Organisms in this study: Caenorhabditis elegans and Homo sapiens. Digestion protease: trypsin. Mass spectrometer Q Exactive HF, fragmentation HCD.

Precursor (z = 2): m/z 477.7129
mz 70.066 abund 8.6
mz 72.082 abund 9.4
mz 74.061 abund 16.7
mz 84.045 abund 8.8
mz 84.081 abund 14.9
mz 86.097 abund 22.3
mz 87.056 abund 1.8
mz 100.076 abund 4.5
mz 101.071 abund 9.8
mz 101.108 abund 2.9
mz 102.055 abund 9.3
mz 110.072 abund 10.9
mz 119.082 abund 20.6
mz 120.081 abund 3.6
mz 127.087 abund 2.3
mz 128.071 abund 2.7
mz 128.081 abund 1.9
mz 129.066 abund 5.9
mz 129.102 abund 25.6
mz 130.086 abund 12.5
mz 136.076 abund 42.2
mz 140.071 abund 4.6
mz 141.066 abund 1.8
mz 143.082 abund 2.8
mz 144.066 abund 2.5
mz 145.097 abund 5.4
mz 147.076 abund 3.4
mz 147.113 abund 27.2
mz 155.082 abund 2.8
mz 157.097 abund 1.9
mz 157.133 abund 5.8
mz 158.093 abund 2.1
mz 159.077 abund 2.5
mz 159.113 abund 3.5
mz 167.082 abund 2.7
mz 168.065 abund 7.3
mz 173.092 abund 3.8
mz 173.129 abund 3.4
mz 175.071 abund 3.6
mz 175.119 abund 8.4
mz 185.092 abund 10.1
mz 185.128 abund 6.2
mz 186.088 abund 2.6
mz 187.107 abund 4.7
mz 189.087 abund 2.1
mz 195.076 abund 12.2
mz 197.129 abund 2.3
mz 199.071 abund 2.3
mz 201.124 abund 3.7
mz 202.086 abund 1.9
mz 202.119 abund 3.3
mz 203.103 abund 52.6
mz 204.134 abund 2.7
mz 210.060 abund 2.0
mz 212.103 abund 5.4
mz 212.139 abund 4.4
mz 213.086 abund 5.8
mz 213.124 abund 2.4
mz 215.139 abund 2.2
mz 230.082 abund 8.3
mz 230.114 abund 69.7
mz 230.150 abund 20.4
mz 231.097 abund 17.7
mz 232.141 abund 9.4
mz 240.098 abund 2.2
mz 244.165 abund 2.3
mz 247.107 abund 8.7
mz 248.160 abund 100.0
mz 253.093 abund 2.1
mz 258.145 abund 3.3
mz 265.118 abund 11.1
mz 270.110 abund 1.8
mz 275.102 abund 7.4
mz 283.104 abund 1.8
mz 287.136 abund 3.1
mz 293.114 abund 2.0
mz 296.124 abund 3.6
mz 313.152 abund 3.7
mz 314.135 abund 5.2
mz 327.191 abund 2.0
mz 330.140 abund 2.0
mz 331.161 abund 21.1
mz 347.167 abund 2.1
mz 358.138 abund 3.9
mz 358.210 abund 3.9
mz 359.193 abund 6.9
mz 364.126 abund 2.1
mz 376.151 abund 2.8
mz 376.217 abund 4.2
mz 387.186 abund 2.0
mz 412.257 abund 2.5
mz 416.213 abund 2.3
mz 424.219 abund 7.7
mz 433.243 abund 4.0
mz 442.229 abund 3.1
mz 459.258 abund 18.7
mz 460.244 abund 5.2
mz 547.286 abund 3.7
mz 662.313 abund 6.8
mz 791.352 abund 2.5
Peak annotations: y1 +R 175.119, y2 +G 232.141, y3 +D 347.167, y5 +SI 547.286, y6 +D 662.313, y7 +E 791.352, b2 +YE 293.114, y1-NH3 158.093, y3-NH3 330.140, b2-H2O 275.102, a2 265.118, imm. E-H2O 84.045, imm. L/I 86.097, imm. E 102.055, imm. Y 136.076
Proposed peptide: YEDSIDGR (probable)
Modifications: none; Calculated monoisotopic mass: 953.4090 Da; Backbone bonds with an ion: 6 of 7; Order taken from the database: S4-I5